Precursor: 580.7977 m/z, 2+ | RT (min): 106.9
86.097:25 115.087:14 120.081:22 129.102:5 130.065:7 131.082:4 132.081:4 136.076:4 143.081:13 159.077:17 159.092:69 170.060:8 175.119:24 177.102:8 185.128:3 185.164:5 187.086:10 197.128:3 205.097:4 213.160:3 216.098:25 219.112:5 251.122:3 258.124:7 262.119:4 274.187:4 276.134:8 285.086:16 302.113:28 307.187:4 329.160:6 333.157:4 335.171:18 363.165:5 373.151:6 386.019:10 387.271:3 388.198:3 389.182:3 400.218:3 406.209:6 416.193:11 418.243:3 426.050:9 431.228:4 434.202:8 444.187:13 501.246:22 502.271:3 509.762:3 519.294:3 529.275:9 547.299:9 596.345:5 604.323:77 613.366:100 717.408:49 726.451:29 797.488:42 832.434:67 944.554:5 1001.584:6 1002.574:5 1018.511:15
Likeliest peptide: AAWDIGC[Carbamidomethyl]IVR
Match confidence: very high, 99%
Precursor error: +0.0 ppm | Intensity explained: 51% | Bond coverage: 8 of 9 | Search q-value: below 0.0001 | Protein match: 2-methylcitrate dehydratase (prpD, Q9I5E6) | Position in protein: 89-98
Ion assignments:
86.097 25 immonium L/I
115.087 14 a2
120.081 22 ?
129.102 5 ?
130.065 7 ?
131.082 4 ?
132.081 4 ?
136.076 4 ?
143.081 13 b2
159.077 17 ?
159.092 69 immonium W
170.060 8 ?
175.119 24 y1
177.102 8 ?
185.128 3 ?
185.164 5 int. IV-CO
187.086 10 ?
197.128 3 ?
205.097 4 ?
213.160 3 int. IV
216.098 25 ?
219.112 5 ?
251.122 3 ?
258.124 7 int. AW
262.119 4 ?
274.187 4 y2
276.134 8 ?
285.086 16 ?
302.113 28 int. WD
307.187 4 ?
329.160 6 b3
333.157 4 ?
335.171 18 ?
363.165 5 ?
373.151 6 int. AWD
386.019 10 ?
387.271 3 y3
388.198 3 ?
389.182 3 ?
400.218 3 ?
406.209 6 ?
416.193 11 a4
418.243 3 ?
426.050 9 ?
431.228 4 ?
434.202 8 ?
444.187 13 b4
501.246 22 y8-NH3++
502.271 3 ?
509.762 3 y8++
519.294 3 ?
529.275 9 ?
547.299 9 y4
596.345 5 ?
604.323 77 y5
613.366 100 ?
717.408 49 y6
726.451 29 ?
797.488 42 ?
832.434 67 y7
944.554 5 ?
1001.584 6 ?
1002.574 5 ?
1018.511 15 y8

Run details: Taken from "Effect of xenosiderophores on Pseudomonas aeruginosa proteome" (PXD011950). Sample source (organism): Pseudomonas aeruginosa PAO1. The sample: strain: PAO1; material: cell lysate; medium: iron-starvation medium. Digestion: trypsin. The data come from Q Exactive.